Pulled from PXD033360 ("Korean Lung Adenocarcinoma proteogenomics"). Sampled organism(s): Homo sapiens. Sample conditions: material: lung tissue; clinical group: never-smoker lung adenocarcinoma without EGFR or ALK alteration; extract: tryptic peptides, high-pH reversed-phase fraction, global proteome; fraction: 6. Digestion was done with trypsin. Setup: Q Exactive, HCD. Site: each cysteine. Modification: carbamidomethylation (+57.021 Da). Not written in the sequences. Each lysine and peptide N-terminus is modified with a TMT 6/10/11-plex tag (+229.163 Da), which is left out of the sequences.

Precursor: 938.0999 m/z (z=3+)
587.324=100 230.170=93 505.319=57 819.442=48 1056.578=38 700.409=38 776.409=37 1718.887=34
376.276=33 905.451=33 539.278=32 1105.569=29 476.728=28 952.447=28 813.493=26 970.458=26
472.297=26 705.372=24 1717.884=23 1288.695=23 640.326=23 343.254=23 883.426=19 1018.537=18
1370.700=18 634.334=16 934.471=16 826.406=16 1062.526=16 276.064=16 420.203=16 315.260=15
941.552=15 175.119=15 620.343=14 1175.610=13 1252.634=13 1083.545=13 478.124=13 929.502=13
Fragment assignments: 175.119 y1 +R, 634.334 y5, 705.372 y6 +A, 776.409 y7 +A, 905.451 y8 +E, 1018.537 y9 +L, 1105.569 y10 +S, 1252.634 y11 +F, 539.278 b3 +HGD, 640.326 b4 +T, 826.406 b5 +W, 883.426 b6 +G, 970.458 b7 +S, 1083.545 b8 +I, 952.447 b7-H2O, 476.728 b7-H2O²⁺, 478.124 int(CDSD), 230.170 cleaved tag
Candidate: HGDTWGSICDSDFSLEAASVLCR (99%)
Modified residues: only the fixed ones
Calculated mass: 2811.2795 Da
Mass error: -0.6 ppm
Share of listed intensity explained: 43%
Cleavages seen: 14 of 22
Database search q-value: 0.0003
From protein: Scavenger receptor cysteine-rich type 1 protein M130 (CD163, Q86VB7)
Position in protein: 495-517
Probable co-eluting peptide: LEDLLQDAQDEK (2+, m/z 938.01): 376.276 y1, 472.297 b2, 505.319 y2, 587.324 b3, 620.343 y3, 700.409 b4, 813.493 b5, 819.442 y5, 934.471 y6, 941.552 b6, 1056.578 b7, 1062.526 y7, 1175.610 y8, 1288.695 y9, 1370.700 b10